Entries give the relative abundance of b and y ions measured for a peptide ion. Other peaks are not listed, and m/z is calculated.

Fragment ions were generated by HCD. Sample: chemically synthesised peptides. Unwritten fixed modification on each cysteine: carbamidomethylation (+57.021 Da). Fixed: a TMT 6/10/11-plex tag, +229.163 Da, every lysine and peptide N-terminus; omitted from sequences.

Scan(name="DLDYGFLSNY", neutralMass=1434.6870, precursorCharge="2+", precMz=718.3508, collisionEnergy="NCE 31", msms=[
    (1254.620,0.020,"b_9"),
    (1140.578,0.100,"b_8"),
    (1053.545,0.240,"b_7"),
    (940.461,1.000,"b_6"),
    (793.393,0.680,"b_5"),
    (736.371,0.120,"b_4"),
    (573.308,0.200,"b_3"),
    (458.281,0.020,"b_2"),
    (383.156,0.030,"y_3"),
    (345.197,0.020,"b_1"),
    (296.124,0.070,"y_2"),
    (182.081,0.040,"y_1")
])

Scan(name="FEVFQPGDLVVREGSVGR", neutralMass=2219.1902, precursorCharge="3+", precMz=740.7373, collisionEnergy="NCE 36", msms=[
    (1361.730,0.010,"b_10"),
    (1340.728,0.040,"y_13"),
    (1262.662,0.030,"b_9"),
    (1149.578,0.220,"b_8"),
    (1071.627,0.050,"y_10"),
    (1034.551,0.110,"b_7"),
    (1023.547,0.130,"b_17++"),
    (995.036,0.030,"b_16++"),
    (945.502,0.040,"b_15++"),
    (922.487,0.150,"y_17++"),
    (901.986,0.020,"b_14++"),
    (880.477,0.430,"b_5"),
    (873.475,0.030,"b_13++"),
    (859.474,0.040,"y_8"),
    (857.965,0.170,"y_16++"),
    (808.954,0.140,"b_12++"),
    (808.431,0.140,"y_15++"),
    (760.406,0.010,"y_7"),
    (752.418,0.330,"b_4"),
    (734.897,0.040,"y_14++"),
    (670.868,0.190,"y_13++"),
    (605.350,0.420,"b_3"),
    (604.305,0.110,"y_6"),
    (593.831,0.040,"y_11++"),
    (536.317,1.000,"y_10++"),
    (506.281,0.320,"b_2"),
    (479.775,0.030,"y_9++"),
    (475.262,0.150,"y_5"),
    (430.241,0.020,"y_8++"),
    (418.241,0.020,"y_4"),
    (380.707,0.020,"y_7++"),
    (377.239,0.120,"b_1"),
    (331.209,0.020,"y_3"),
    (232.140,0.040,"y_2"),
    (175.119,0.210,"y_1")
])

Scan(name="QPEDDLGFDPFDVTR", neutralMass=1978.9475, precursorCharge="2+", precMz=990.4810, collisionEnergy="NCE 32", msms=[
    (1622.733,0.170,"y_14"),
    (1605.727,0.030,"b_12"),
    (1396.638,0.020,"y_12"),
    (1281.611,0.070,"y_11"),
    (1246.579,0.420,"b_9"),
    (1166.584,0.100,"y_10"),
    (1131.552,0.030,"b_8"),
    (1053.500,0.040,"y_9"),
    (996.479,0.010,"y_8"),
    (984.484,0.030,"b_7"),
    (927.462,0.040,"b_6"),
    (849.410,0.020,"y_7"),
    (814.378,0.150,"b_5"),
    (811.870,0.020,"y_14++"),
    (734.383,1.000,"y_6"),
    (699.351,0.120,"b_4"),
    (584.324,0.030,"b_3"),
    (490.262,0.020,"y_4"),
    (375.235,0.180,"y_3"),
    (358.229,0.440,"b_1"),
    (276.167,0.020,"y_2"),
    (175.119,0.060,"y_1")
])

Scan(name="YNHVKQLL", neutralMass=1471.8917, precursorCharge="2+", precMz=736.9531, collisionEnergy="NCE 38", msms=[
    (1080.673,0.200,"y_7"),
    (966.630,0.160,"y_6"),
    (829.571,0.270,"y_5"),
    (743.404,0.460,"b_4"),
    (730.502,0.620,"y_4"),
    (671.406,0.410,"b_7++"),
    (644.335,0.680,"b_3"),
    (614.864,1.000,"b_6++"),
    (550.834,0.540,"b_5++"),
    (507.276,0.420,"b_2"),
    (483.819,0.050,"y_6++"),
    (393.234,0.380,"b_1")
])

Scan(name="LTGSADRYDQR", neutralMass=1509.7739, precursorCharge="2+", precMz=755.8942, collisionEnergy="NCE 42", msms=[
    (1208.611,0.130,"b_9"),
    (930.521,0.020,"b_7"),
    (774.419,0.180,"b_6"),
    (737.369,0.080,"y_5"),
    (668.838,0.060,"b_10++"),
    (659.393,0.050,"b_5"),
    (604.809,0.180,"b_9++"),
    (588.355,0.090,"b_4"),
    (581.268,0.150,"y_4"),
    (501.323,0.060,"b_3"),
    (465.764,0.030,"b_7++"),
    (444.302,0.080,"b_2"),
    (343.254,0.230,"b_1"),
    (303.178,1.000,"y_2"),
    (175.119,0.240,"y_1")
])

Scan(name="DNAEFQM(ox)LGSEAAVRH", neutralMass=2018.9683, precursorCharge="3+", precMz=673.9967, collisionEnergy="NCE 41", msms=[
    (1081.482,0.010,"b_7"),
    (939.501,0.090,"y_9"),
    (934.447,0.140,"b_6"),
    (826.417,0.230,"y_8"),
    (806.388,0.230,"b_5"),
    (769.395,0.070,"y_7"),
    (682.363,0.060,"y_6"),
    (659.320,1.000,"b_4"),
    (553.320,0.140,"y_5"),
    (530.277,0.380,"b_3"),
    (482.283,0.070,"y_4"),
    (459.240,0.190,"b_2"),
    (411.246,0.030,"y_3"),
    (345.197,0.060,"b_1"),
    (312.178,0.050,"y_2"),
    (156.077,0.280,"y_1")
])

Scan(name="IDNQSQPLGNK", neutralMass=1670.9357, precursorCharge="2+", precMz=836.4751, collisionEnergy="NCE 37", msms=[
    (1329.696,0.100,"y_10"),
    (1296.675,0.060,"b_10"),
    (1214.669,0.130,"y_9"),
    (1182.632,0.040,"b_9"),
    (1125.610,0.090,"b_8"),
    (1100.626,0.040,"y_8"),
    (1012.526,0.040,"b_7"),
    (972.568,0.170,"y_7"),
    (915.473,0.500,"b_6"),
    (885.536,0.080,"y_6"),
    (787.415,0.270,"b_5"),
    (757.477,1.000,"y_5"),
    (700.383,0.230,"b_4"),
    (660.424,0.080,"y_4"),
    (572.324,0.170,"b_3"),
    (547.340,0.380,"y_3"),
    (490.319,0.130,"y_2"),
    (458.281,0.530,"b_2"),
    (376.276,0.260,"y_1"),
    (343.254,0.200,"b_1")
])